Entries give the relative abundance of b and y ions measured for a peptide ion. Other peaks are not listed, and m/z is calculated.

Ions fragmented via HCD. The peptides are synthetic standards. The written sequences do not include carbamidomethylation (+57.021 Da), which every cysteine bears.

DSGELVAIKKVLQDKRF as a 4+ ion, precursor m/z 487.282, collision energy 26
* 166.09;20 "y1"
* 203.07;110 "b2"
* 449.28;40 "y11+++"
* 450.28;20 "y3"
* 453.26;10 "y7++"
* 461.27;20 "b13+++"
* 482.30;90 "y12+++"
* 517.31;10 "y8++"
* 520.00;190 "y13+++"
* 563.01;110 "y14+++"
* 581.36;20 "y9++"
* 582.02;999 "y15+++"
* 611.03;110 "y16+++"
* 637.90;30 "y10++"
* 673.42;100 "y11++"
* 722.95;60 "y12++"
* 779.50;20 "y13++"

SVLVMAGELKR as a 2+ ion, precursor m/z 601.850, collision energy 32
* 175.12;100 "y1"
* 187.11;400 "b2"
* 300.19;549 "b3"
* 303.21;20 "y2"
* 337.20;20 "y6++"
* 399.26;150 "b4"
* 402.72;140 "y7++"
* 416.30;50 "y3"
* 452.26;120 "y8++"
* 508.80;170 "y9++"
* 530.30;10 "b5"
* 545.34;20 "y4"
* 558.33;10 "y10++"
* 602.36;390 "y5"
* 673.40;509 "y6"
* 787.40;30 "b8"
* 804.44;999 "y7"
* 903.51;470 "y8"
* 1016.59;270 "y9"

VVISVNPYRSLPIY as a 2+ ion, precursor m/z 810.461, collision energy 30
* 182.08;90 "y1"
* 199.14;999 "b2"
* 295.17;130 "y2"
* 312.23;200 "b3"
* 392.22;819 "y3"
* 399.26;210 "b4"
* 498.33;40 "b5"
* 505.30;30 "y4"
* 514.80;20 "b9++"
* 558.31;80 "b10++"
* 612.37;50 "b6"
* 614.86;20 "b11++"
* 663.38;10 "b12++"
* 748.44;40 "y6"
* 911.50;40 "y7"
* 1008.55;739 "y8"
* 1028.59;60 "b9"
* 1115.62;140 "b10"
* 1122.59;739 "y9"
* 1221.66;200 "y10"
* 1228.70;769 "b11"
* 1308.69;410 "y11"
* 1421.78;170 "y12"
* 1438.84;20 "b13"

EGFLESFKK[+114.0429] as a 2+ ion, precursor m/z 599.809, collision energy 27
* 187.07;170 "b2"
* 261.16;220 "y1"
* 334.14;450 "b3"
* 389.25;180 "y2"
* 433.24;50 "y6++"
* 447.22;70 "b4"
* 506.78;90 "y7++"
* 535.29;40 "y8++"
* 536.32;180 "y3"
* 576.27;40 "b5"
* 623.35;929 "y4"
* 663.30;10 "b6"
* 752.39;999 "y5"
* 865.48;519 "y6"
* 938.46;20 "b8"
* 1012.55;60 "y7"
* 1069.57;30 "y8"

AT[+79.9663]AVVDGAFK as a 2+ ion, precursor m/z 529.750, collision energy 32
* 147.11;190 "y1"
* 253.06;50 "b2"
* 294.18;160 "y2"
* 365.22;30 "y3"
* 368.21;60 "y7++"
* 422.24;280 "y4"
* 537.27;420 "y5"
* 636.34;999 "y6"
* 735.40;569 "y7"
* 806.44;270 "y8"

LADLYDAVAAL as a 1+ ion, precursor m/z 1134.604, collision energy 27
* 300.16;340 "b3"
* 413.24;220 "b4"
* 576.30;340 "b5"
* 691.33;450 "b6"
* 762.37;999 "b7"
* 861.44;959 "b8"
* 932.47;799 "b9"
* 1003.51;500 "b10"

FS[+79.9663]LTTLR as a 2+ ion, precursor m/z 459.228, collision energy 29
* 245.65;30 "y4++"
* 288.20;80 "y2"
* 315.07;90 "b2"
* 389.25;270 "y3"
* 490.30;999 "y4"
* 603.38;440 "y5"
* 770.38;130 "y6"

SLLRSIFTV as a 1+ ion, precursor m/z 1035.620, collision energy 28
* 201.12;230 "b2"
* 314.21;140 "b3"
* 470.31;999 "b4"
* 479.29;110 "y4"
* 557.34;400 "b5"
* 670.42;280 "b6"
* 722.42;210 "y6"
* 817.49;380 "b7"
* 835.50;230 "y7"
* 918.54;799 "b8"

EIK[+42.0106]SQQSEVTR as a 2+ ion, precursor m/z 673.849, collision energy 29
* 175.12;70 "y1"
* 243.13;50 "b2"
* 276.17;150 "y2"
* 375.24;100 "y3"
* 413.24;100 "b3"
* 504.28;70 "y4"
* 552.79;240 "y9++"
* 591.31;300 "y5"
* 609.33;20 "y10++"
* 719.37;350 "y6"
* 847.43;280 "y7"
* 934.46;999 "y8"
* 1104.56;260 "y9"

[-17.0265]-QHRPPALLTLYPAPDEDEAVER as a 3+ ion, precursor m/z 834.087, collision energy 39
* 175.12;480 "y1"
* 249.10;180 "b2"
* 251.63;30 "b4++"
* 300.16;40 "b5++"
* 304.16;90 "y2"
* 335.67;360 "b6++"
* 392.22;460 "b7++"
* 403.23;80 "y3"
* 405.20;400 "b3"
* 448.76;170 "b8++"
* 474.27;370 "y4"
* 499.28;180 "b9++"
* 502.25;20 "b4"
* 530.23;300 "y9++"
* 555.82;30 "b10++"
* 565.75;30 "y10++"
* 603.31;729 "y5"
* 614.28;20 "y11++"
* 670.34;639 "b6"
* 718.34;270 "y6"
* 783.43;969 "b7"
* 847.38;569 "y7"
* 896.51;260 "b8"
* 962.41;330 "y8"
* 997.56;380 "b9"
* 1059.46;739 "y9"
* 1110.64;250 "b10"
* 1130.50;190 "y10"
* 1227.55;999 "y11"
* 1273.71;130 "b11"
* 1390.61;100 "y12"
* 1503.70;20 "y13"

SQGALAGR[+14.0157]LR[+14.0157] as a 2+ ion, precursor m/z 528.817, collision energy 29
* 189.13;190 "y1"
* 216.10;170 "b2"
* 273.12;100 "b3"
* 302.22;10 "y2"
* 344.16;60 "b4"
* 357.24;20 "y6++"
* 421.27;50 "y8++"
* 457.24;20 "b5"
* 485.30;20 "y9++"
* 528.28;999 "b6"
* 600.39;20 "y5"
* 713.48;40 "y6"
* 755.42;20 "b8"
* 784.52;10 "y7"
* 841.54;70 "y8"
* 868.50;100 "b9"

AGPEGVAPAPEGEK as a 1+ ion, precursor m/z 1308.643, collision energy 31
* 333.18;30 "y3"
* 412.18;30 "b5"
* 511.25;120 "b6"
* 559.27;629 "y5"
* 582.29;140 "b7"
* 630.31;80 "y6"
* 679.34;40 "b8"
* 727.36;999 "y7"
* 750.38;170 "b9"
* 798.40;430 "y8"
* 897.47;20 "y9"
* 954.49;130 "y10"
* 976.47;50 "b11"
* 1162.54;40 "b13"
* 1180.58;110 "y12"
* 1237.61;20 "y13"

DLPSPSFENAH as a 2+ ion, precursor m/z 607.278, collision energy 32
* 156.08;260 "y1"
* 227.11;40 "y2"
* 229.12;100 "b2"
* 326.17;40 "b3"
* 341.16;80 "y3"
* 401.18;999 "y7++"
* 413.20;10 "b4"
* 444.70;120 "y8++"
* 470.20;70 "y4"
* 493.22;350 "y9++"
* 617.27;100 "y5"
* 704.30;130 "y6"
* 801.35;589 "y7"
* 888.38;150 "y8"
* 985.44;150 "y9"

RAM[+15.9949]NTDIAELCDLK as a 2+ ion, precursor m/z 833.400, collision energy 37
* 147.11;899 "y1"
* 228.15;40 "b2"
* 260.20;999 "y2"
* 375.22;300 "y3"
* 409.69;70 "b7++"
* 445.21;140 "b8++"
* 481.25;20 "y8++"
* 489.22;20 "b4"
* 509.73;30 "b9++"
* 535.25;380 "y4"
* 590.27;50 "b5"
* 648.34;190 "y5"
* 705.30;679 "b6"
* 777.38;80 "y6"
* 818.38;350 "b7"
* 848.42;110 "y7"
* 889.42;360 "b8"
* 961.50;80 "y8"
* 1018.46;639 "b9"
* 1076.53;40 "y9"
* 1131.55;150 "b10"
* 1291.62;20 "y11"
* 1406.60;180 "b12"
* 1438.66;20 "y12"